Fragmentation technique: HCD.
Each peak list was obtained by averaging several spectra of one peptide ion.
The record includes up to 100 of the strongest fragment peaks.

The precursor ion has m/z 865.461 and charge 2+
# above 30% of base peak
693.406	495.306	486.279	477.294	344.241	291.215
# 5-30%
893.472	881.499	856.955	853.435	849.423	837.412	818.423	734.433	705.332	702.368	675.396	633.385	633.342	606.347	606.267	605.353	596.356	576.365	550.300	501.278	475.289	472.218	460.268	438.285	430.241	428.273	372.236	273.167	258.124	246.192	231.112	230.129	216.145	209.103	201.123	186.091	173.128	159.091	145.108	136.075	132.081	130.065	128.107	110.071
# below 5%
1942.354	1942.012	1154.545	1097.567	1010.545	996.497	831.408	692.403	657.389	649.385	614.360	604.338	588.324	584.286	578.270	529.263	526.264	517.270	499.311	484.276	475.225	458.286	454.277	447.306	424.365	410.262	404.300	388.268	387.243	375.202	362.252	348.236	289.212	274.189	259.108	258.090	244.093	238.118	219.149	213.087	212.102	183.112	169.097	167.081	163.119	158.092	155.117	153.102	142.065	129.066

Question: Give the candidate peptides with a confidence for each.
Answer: (itraq4)-AGVNFSEFTGVWK(itraq4)
Estimated confidence: confident

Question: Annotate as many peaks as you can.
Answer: y1 (291.215), y2 (477.294), y3 (576.365), y4 (633.385), y5 (734.433), y6 (881.499), y7 (1010.545), b1 (216.145), b2 (273.167), b3 (372.236), b4 (486.279), b5 (633.342), b7 (849.423), b8 (996.497), b10 (1154.545), y1-NH3 (274.189), y2-NH3 (460.268), b6-H2O (702.368), b7-H2O (831.408), a3 (344.241), a4 (458.286), a5 (605.353), parent-NH3 2+ (856.955), Imm-W (159.091), cleaved tag (145.108), a5 13C (606.347)

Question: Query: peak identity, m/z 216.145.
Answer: That peak, m/z 216.145, is b1: the first residue (A), charge 1+.